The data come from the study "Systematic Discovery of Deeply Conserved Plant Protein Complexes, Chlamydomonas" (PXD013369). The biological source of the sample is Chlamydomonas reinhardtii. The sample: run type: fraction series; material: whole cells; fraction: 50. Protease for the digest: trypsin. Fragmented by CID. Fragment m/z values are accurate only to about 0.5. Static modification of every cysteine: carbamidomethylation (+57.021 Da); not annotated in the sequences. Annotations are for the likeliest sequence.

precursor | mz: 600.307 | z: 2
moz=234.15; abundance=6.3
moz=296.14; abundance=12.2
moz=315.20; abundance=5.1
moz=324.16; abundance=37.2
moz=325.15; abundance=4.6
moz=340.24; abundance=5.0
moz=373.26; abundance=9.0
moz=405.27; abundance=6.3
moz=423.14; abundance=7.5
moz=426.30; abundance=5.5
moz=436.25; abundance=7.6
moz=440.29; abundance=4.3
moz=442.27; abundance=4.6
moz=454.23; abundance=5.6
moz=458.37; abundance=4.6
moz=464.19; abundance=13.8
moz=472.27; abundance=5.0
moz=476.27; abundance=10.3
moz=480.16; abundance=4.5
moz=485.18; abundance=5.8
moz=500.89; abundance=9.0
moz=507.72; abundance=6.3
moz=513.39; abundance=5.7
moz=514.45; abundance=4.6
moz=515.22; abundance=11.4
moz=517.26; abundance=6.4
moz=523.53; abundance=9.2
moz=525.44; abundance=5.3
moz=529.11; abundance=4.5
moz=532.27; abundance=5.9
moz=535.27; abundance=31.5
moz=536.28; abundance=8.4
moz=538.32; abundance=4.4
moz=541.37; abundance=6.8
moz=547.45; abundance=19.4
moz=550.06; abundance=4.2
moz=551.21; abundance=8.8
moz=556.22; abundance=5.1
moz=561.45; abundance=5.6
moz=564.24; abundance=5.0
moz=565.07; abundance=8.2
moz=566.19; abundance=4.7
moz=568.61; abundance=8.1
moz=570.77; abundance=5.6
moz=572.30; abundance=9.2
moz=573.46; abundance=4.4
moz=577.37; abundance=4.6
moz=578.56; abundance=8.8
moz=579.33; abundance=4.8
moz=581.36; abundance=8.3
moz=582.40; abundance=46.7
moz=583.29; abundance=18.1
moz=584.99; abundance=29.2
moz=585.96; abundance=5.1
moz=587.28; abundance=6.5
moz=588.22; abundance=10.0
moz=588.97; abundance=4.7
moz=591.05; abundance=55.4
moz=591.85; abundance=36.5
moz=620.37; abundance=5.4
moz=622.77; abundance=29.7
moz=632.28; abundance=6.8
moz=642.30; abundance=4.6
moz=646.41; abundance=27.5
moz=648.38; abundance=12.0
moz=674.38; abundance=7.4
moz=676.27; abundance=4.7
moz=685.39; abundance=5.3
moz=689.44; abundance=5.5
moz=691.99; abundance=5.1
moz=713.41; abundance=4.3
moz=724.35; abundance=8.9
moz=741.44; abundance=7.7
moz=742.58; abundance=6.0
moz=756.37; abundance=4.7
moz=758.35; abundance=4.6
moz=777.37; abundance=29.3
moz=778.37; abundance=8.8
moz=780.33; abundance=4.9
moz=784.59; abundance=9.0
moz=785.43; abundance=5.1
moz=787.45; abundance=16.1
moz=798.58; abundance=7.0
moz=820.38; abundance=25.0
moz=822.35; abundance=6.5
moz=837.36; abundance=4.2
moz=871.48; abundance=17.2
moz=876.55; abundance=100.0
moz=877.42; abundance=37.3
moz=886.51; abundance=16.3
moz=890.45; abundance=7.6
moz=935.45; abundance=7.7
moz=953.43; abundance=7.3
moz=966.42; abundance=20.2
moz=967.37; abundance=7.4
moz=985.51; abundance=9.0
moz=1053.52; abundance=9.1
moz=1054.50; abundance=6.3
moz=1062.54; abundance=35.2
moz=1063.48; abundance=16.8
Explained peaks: 234.15 [y2 +SK], 476.27 [y4 +LE], 676.27 [y6 +AE], 777.37 [y7 +T], 876.55 [y8 +V], 1062.54 [y9 +W], 324.16 [b2 +HW], 423.14 [b3 +V], 724.35 [b6 +TAE], 837.36 [b7 +L], 966.42 [b8 +E], 1053.52 [b9 +S], 587.28 [y5-H2O], 405.27 [b3-H2O], 577.37 [b5-H2O], 296.14 [a2], 591.05 [precursor-H2O²⁺], 778.37 [y7 isotope], 877.42 [y8 isotope], 967.37 [b8 isotope], 1054.50 [b9 isotope], 1063.48 [y9 isotope]
Likeliest peptide: HWVTAELESK 99%
Explained intensity: 37%
Cleavages seen: 8 of 9
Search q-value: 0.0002
Source protein: 60S ribosomal export protein NMD3 (CHLRE_15g640250v5, A0A2K3CWM0)
Location: 72-81
Residues the ladder does not order: A5-E6